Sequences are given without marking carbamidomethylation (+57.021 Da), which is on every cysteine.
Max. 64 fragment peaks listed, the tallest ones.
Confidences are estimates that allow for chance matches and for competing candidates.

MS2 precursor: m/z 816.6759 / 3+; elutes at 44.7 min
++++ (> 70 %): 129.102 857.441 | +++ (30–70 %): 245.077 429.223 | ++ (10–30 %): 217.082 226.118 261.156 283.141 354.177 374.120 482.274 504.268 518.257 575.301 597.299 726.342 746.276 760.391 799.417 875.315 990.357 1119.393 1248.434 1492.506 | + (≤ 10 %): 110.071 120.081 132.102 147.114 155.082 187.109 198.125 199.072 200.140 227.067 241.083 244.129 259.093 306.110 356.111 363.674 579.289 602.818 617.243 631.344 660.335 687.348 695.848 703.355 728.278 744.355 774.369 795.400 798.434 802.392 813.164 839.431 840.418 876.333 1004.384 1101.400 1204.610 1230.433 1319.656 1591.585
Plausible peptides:
1) DEEDKEEDEEEDVPGQAKDEL, probability 99%
Molecular formula: C98H150N24O49
Precursor mass error: +3.1 ppm
Explained intensity: 65%
Backbone bonds with an ion: 15 of 20
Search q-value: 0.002
Source protein: Calreticulin (CALR, P27797)
Neutral mass: 2447.006 Da
Residues the ladder does not order: D1-E2, D4-K5, E11-D12, K18-E20
Assigned peaks: 132.102 is y1, 155.082 is PG internal, 200.140 is AK internal, 217.082 is a2, 227.067 is b2-H2O, 241.083 is EE-H2O internal, 244.129 is DK internal, 245.077 is b2, 259.093 is EE internal, 283.141 is PGQ internal, 354.177 is PGQA internal, 356.111 is b3-H2O, 374.120 is b3, 429.223 is y8++, 482.274 is PGQAK internal, 504.268 is y4, 575.301 is y5, 597.299 is PGQAKD internal, 617.243 is b5, 703.355 is y6, 728.278 is b6-H2O, 746.276 is b6, 760.391 is y7, 839.431 is y8-H2O, 840.418 is y8-NH3, 857.441 is y8, 875.315 is b7, 990.357 is b8, 1101.400 is b9-H2O, 1119.393 is b9, 1230.433 is b10-H2O, 1248.434 is b10, 1492.506 is b12, 1591.585 is b13

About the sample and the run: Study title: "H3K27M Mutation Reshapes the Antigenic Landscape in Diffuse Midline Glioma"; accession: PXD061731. The sample was sourced from Homo sapiens. Recorded for this sample: strain: BT245; material: cells; genotype: H3K27M knockout (mutant H3F3A allele disrupted); health: diffuse midline glioma, H3K27-altered; treatment: untreated; medium: tumour stem medium; extract: HLA class I immunoprecipitation (W6/32). The workflow contained no protease digestion step. MS/MS on Orbitrap Exploris 480, fragmentation by HCD.